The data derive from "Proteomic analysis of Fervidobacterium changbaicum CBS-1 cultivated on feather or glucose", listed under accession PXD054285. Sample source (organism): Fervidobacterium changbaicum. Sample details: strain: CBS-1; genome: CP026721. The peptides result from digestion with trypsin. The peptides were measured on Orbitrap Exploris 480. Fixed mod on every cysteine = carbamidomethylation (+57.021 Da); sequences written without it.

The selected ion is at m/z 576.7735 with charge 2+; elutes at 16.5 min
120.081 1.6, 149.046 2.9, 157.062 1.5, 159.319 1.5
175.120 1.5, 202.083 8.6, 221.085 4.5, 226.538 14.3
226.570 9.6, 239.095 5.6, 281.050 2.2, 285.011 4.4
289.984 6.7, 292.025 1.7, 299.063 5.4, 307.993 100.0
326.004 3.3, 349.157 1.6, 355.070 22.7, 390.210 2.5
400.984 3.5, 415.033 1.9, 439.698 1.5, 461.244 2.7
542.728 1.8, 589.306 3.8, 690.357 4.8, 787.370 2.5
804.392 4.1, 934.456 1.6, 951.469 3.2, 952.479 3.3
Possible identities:
* SNFNTQATNR (very high, 99%)
Mods: none; Elemental formula: C46H73N17O18; Monoisotopic mass: 1151.5319 Da; Bonds covered: 7 of 9; From protein: Lysozyme C (LYZ, P00698); Position in protein: 54-63; Species: Gallus gallus; Observed mass: 1151.532 Da; Peptide ends: one end was not made by the enzyme; Order not shown by the fragments: S1-N2, T8-N9
Assignments:
120.081 1.6 <imm. F>, 149.046 2.9 <?>, 157.062 1.5 <?>, 159.319 1.5 <?>
175.120 1.5 <y1>, 202.083 8.6 <b2>, 221.085 4.5 <?>, 226.538 14.3 <?>
226.570 9.6 <?>, 239.095 5.6 <?>, 281.050 2.2 <?>, 285.011 4.4 <?>
289.984 6.7 <?>, 292.025 1.7 <?>, 299.063 5.4 <?>, 307.993 100.0 <?>
326.004 3.3 <?>, 349.157 1.6 <b3>, 355.070 22.7 <?>, 390.210 2.5 <y3>
400.984 3.5 <?>, 415.033 1.9 <?>, 439.698 1.5 <?>, 461.244 2.7 <y4>
542.728 1.8 <?>, 589.306 3.8 <y5>, 690.357 4.8 <y6>, 787.370 2.5 <y7-NH3>
804.392 4.1 <y7>, 934.456 1.6 <?>, 951.469 3.2 <y8>, 952.479 3.3 <y8 isotope>